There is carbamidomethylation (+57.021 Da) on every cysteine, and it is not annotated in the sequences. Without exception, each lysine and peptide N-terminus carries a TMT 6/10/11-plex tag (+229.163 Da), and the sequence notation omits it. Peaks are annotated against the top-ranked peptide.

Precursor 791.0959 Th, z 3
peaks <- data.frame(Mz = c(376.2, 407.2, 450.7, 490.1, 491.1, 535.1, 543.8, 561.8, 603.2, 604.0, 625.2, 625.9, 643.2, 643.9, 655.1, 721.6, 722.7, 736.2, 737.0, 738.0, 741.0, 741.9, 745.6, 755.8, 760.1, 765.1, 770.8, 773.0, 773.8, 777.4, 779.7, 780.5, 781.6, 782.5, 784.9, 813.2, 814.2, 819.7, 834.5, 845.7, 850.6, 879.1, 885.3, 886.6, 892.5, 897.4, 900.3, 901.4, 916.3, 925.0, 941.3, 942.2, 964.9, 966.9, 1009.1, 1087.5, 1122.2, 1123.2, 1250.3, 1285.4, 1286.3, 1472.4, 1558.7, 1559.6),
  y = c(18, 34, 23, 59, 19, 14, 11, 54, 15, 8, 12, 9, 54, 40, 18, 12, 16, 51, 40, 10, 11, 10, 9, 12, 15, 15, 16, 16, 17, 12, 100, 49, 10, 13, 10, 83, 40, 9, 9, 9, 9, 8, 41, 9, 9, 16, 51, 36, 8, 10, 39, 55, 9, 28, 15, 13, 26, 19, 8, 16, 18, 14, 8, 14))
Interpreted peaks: 376.2 y1, 407.2 y5++, 450.7 y6++, 490.1 y2, 491.1 y2 isotope, 543.8 y7++, 561.8 b7++, 603.2 y3, 625.2 y8++, 643.2 b8++, 655.1 b3, 736.2 b9++, 745.6 y10++, 770.8 b10-H2O++, 779.7 b10++, 784.9 precursor-H2O+++, 813.2 y5, 814.2 y5 isotope, 885.3 b12++, 900.3 y6, 901.4 y6 isotope, 941.3 b13++, 1009.1 b6, 1122.2 b7, 1123.2 b7 isotope, 1285.4 b8, 1558.7 b10
Sequence: DYFPEQIYWSPLLNK [almost certain]
Elemental formula: C109[13C]8H169N21[15N]2O29
Matched intensity: 60%
Bond coverage: 10 of 14
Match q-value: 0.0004
From protein: 1-phosphatidylinositol 3-phosphate 5-kinase (Pikfyve, Q9Z1T6)
Residues: 1078-1092
Observed mass: 2370.266 Da

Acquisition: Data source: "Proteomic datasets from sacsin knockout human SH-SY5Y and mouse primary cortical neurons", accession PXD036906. The biological material was derived from Mus musculus. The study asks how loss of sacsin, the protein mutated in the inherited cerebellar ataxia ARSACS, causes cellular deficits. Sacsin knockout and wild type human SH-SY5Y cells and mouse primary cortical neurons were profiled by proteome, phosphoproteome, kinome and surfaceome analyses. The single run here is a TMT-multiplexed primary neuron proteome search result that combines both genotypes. Cleaved with trypsin. Fragmentation method: CID. Expect fragment mass errors of up to 0.5 m/z.